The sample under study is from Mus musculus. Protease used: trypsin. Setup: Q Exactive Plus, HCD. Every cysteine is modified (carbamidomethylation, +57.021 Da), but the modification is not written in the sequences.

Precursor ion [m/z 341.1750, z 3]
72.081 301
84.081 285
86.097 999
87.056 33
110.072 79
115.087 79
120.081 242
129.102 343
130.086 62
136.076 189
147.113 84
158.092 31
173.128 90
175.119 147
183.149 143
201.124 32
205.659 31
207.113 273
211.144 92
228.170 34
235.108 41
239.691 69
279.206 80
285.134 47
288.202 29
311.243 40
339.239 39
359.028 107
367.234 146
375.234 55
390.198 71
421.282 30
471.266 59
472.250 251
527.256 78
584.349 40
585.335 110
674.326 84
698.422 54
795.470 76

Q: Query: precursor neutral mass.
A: 1020.503 Da, the result of (m/z minus 1.00728) times 3.

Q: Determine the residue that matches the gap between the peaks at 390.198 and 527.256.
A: Gap of 137.058 observed, consistent with residue mass 137.059 for histidine (H).

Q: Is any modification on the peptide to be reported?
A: No reportable modification.

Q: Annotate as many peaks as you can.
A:
147.113	y1
390.198	y3
527.256	y4
674.326	y5
201.124	b2
129.102	y1-H2O
130.086	y1-NH3
173.128	a2
84.081	imm(K-NH3)
86.097	imm(L/I)
87.056	imm(N)
110.072	imm(H)
120.081	imm(F)

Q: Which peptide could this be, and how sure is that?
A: ISFFHNEK
Confidence: 0.99

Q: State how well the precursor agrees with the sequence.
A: Expected m/z 341.1749; deviation +0.3 ppm.

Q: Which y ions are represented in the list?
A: y1, y3, y4 and y5.

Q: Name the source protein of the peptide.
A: Low affinity immunoglobulin gamma Fc region receptor II (Fcgr2, P08101), residues 149 to 156 (other genes whose proteins hold it: 2).